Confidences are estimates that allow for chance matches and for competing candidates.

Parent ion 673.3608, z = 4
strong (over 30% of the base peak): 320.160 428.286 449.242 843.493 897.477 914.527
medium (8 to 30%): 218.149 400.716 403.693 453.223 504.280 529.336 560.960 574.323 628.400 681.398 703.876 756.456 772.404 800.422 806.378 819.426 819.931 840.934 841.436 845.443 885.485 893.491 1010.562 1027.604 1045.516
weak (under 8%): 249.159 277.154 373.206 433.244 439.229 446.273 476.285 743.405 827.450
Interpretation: GVGPDKDHVFLQLHHLPPEQLASR - strong
Modified residues: none
Formula: C121H188N36O34
Error: +1.9 ppm
Backbone bonds with an ion: 10 of 23
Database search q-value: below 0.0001
Source protein: Succinate dehydrogenase [ubiquinone] flavoprotein subunit, mitochondrial (NEZAVI_LOCUS15166, A0A9P0HTJ2)
Residues whose order the peaks leave open: G1-V2, G3-H8, F10-L13, P18-E19, L21-R24
Peak assignments: 400.716 -> y7 2+; 403.693 -> b8 2+; 446.273 -> y4; 449.242 -> y8 2+; 453.223 -> b9 2+; 560.960 -> b15 3+; 574.323 -> y5; 703.876 -> b13 2+; 772.404 -> b14 2+; 800.422 -> y7; 806.378 -> b8; 840.934 -> b15 2+; 841.436 -> b15 2+ iso1; 845.443 -> y22 3+; 893.491 -> y15 2+; 897.477 -> y8; 1010.562 -> y9

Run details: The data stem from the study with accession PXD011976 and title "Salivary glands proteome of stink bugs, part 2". The sample material stems from Nezara viridula. Experimental condition: material: salivary glands; sex and stage: mature female; extract: soluble protein extract, trypsin digest. The protease here was trypsin. Measurements were performed with Q Exactive Plus as the instrument.